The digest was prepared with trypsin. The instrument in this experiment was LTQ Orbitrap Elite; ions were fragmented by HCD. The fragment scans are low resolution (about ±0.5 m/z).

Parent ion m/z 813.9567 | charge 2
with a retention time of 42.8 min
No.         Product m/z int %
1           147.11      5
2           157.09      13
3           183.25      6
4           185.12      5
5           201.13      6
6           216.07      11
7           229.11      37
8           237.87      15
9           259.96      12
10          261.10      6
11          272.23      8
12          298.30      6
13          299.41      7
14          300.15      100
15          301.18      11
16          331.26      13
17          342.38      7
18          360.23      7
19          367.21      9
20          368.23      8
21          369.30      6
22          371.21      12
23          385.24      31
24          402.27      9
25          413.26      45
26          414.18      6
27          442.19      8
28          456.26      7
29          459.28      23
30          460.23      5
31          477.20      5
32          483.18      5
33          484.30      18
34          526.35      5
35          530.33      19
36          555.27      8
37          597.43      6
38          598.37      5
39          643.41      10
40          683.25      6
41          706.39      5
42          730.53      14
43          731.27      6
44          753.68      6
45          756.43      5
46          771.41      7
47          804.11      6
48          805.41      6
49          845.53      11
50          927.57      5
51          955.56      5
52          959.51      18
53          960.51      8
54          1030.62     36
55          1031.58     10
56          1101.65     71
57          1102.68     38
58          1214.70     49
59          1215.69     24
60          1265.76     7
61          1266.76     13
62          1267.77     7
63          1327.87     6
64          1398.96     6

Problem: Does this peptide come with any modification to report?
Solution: No.

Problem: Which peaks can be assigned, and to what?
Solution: b3 at 300.15, y12 at 1101.65, y13 at 1214.70, b4 at 413.26, y12 iso1 at 1102.68, b2 at 229.11, y11 at 1030.62, a4 or y4-NH3 at 385.24, y13 iso1 at 1215.69, y5 at 459.28, y6 at 530.33, y10 at 959.51, y8 at 730.53, y3 at 331.26, y9 at 845.53, y11 iso1 at 1031.58, y7 at 643.41, y4 at 402.27, y10 iso1 at 960.51, a3 at 272.23, y5-NH3 at 442.19, b6 at 597.43, b4 iso1 at 414.18, y14 at 1327.87, a2 at 201.13, y5 iso1 at 460.23, y1 at 147.11, b5 at 526.35

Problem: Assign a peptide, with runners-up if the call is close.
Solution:
- IDAIIAANDSLAGAAIK [high, 99%]